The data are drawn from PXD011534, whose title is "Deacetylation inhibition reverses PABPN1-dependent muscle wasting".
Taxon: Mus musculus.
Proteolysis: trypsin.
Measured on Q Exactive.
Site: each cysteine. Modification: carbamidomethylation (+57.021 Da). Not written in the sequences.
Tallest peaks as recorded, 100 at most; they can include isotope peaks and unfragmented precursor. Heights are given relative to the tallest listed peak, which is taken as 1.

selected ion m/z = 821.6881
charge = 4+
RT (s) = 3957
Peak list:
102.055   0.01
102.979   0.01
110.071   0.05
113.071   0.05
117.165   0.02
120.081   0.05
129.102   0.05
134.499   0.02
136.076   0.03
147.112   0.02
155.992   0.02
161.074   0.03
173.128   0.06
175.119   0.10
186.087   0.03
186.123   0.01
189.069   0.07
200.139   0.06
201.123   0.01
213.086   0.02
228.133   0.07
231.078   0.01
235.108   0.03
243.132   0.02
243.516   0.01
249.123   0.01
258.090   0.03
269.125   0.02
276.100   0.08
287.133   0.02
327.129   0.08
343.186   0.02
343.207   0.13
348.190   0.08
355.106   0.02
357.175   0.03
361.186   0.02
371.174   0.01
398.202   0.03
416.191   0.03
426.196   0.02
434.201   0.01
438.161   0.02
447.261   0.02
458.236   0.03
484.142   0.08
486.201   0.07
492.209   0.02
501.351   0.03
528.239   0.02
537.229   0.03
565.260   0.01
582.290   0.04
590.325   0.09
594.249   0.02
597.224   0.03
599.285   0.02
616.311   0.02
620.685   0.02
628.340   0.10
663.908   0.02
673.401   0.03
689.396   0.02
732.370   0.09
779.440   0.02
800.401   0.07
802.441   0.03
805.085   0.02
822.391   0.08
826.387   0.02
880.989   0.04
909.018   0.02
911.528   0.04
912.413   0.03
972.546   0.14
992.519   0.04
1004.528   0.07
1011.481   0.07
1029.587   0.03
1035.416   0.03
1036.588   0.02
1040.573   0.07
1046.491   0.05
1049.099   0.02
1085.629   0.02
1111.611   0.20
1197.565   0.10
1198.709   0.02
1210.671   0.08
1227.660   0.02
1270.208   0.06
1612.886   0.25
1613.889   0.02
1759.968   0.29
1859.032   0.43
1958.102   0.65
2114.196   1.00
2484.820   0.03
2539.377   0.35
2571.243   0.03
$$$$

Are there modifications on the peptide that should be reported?
Yes. Modification entry: acetylation on K23.

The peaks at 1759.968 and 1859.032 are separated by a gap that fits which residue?
The gap equals 99.064 and corresponds to valine (V), which has a residue mass of 99.068.

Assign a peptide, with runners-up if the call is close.
GMSLNLEPDNVGVVVFGNDKLIK(+42.01)EGDVVKR (secure, 99%)

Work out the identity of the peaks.
102.055 -> immonium E; 120.081 -> immonium F; 161.074 -> a2; 173.128 -> internal SL-CO; 175.119 -> y1; 189.069 -> b2; 200.139 -> internal LN-CO; 201.123 -> internal SL; 213.086 -> internal PD; 228.133 -> internal LN; 243.132 -> internal LE; 258.090 -> b3-H2O; 276.100 -> b3; 327.129 -> internal PDN; 357.175 -> internal NLE; 371.174 -> b4-H2O; 426.196 -> internal PDNV; 486.201 -> b5-NH3; 501.351 -> y4; 582.290 -> internal PDNVGV; 599.285 -> b6-NH3; 616.311 -> b6; 663.908 -> y11²⁺; 673.401 -> y6; 802.441 -> y7; 972.546 -> y8; 1085.629 -> y9; 1198.709 -> y10; 1612.886 -> y14; 1613.889 -> y14+i; 1759.968 -> y15; 1859.032 -> y16; 1958.102 -> y17; 2114.196 -> y19; 2539.377 -> y23

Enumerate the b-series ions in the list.
b2, b3 and b6.

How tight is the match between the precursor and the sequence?
Error in ppm: -1.5 (calculated m/z 821.6893).

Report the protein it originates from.
ATP synthase F(1) complex subunit alpha, mitochondrial (Atp5f1a, Q03265), residues 104 to 133.